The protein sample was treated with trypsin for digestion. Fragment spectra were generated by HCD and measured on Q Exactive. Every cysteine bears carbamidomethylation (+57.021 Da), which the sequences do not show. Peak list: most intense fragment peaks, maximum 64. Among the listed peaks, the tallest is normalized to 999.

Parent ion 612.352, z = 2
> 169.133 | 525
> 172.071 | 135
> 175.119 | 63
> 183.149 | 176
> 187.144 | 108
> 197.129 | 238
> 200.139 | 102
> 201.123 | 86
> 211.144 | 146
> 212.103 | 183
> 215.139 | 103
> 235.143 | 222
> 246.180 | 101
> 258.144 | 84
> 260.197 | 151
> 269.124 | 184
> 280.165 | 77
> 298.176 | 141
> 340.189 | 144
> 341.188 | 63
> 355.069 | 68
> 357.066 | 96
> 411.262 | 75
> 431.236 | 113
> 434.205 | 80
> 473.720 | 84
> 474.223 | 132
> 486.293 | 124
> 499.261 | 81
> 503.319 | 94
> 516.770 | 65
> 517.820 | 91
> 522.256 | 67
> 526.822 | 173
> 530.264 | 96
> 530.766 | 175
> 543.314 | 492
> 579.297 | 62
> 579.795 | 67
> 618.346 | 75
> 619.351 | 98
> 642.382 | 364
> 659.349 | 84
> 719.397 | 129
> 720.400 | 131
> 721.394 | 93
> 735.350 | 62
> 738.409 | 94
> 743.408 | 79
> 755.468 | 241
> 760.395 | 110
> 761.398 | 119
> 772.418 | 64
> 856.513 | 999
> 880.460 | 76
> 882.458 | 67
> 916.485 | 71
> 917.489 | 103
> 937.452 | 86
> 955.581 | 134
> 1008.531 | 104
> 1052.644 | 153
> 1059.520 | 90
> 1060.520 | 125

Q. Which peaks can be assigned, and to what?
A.
  260.197 y2
  486.293 y4
  543.314 y5
  642.382 y6
  755.468 y7
  856.513 y8
  955.581 y9
  1052.644 y10
  526.822 y10 2+
  172.071 b2
  269.124 b3
  738.409 b8
  517.820 y10-H2O 2+
  720.400 b8-H2O
  721.394 b8-NH3
  280.165 internal PVT-H2O
  298.176 internal PVT
  340.189 internal PEL
  411.262 internal PVTL

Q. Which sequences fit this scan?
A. GNPVTLVGPELK, probability 0.99
Probably co-isolated: KEHNPEPNIPLECYTDTGVVK/4 at m/z 610.80, with y2 246.180, b2 258.144, y5 503.319, y6 618.346, y7 719.397, y8 882.458, b9 1059.520